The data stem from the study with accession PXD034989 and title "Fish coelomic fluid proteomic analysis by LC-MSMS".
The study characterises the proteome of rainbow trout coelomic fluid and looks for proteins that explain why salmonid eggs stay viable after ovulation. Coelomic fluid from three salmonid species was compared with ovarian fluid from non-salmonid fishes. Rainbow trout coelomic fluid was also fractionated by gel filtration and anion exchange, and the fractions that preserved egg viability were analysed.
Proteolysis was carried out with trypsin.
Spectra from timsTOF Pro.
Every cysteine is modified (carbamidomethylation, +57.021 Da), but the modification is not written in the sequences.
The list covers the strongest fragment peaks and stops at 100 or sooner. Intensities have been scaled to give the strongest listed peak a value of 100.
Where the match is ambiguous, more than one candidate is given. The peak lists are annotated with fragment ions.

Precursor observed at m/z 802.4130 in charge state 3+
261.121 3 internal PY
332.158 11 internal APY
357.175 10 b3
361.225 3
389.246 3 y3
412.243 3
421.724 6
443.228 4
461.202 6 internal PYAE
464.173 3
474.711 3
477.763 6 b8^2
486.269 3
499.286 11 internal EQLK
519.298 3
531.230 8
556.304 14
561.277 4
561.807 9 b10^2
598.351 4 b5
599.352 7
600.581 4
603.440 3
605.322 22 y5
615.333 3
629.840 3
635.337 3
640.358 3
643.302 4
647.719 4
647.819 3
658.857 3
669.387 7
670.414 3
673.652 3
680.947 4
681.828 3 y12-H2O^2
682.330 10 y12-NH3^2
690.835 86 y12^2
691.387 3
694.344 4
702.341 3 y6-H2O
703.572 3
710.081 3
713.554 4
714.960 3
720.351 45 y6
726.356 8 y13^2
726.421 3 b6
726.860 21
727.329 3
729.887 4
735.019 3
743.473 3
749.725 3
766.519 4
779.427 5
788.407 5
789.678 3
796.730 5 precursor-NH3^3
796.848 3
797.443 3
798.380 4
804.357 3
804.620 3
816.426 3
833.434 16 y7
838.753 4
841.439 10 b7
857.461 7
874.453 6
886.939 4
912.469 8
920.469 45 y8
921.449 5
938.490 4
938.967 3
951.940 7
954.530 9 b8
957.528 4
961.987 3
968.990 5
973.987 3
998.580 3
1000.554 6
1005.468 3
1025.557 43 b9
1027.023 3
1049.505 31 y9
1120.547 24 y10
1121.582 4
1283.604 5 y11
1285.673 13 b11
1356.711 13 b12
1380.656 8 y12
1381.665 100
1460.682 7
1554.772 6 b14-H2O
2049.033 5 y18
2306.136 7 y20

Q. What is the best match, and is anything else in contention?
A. VEQLKQDLAPYAESLDSETLR [0.99]

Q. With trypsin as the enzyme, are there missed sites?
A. Yes, 1; the enzyme did not cut after K5.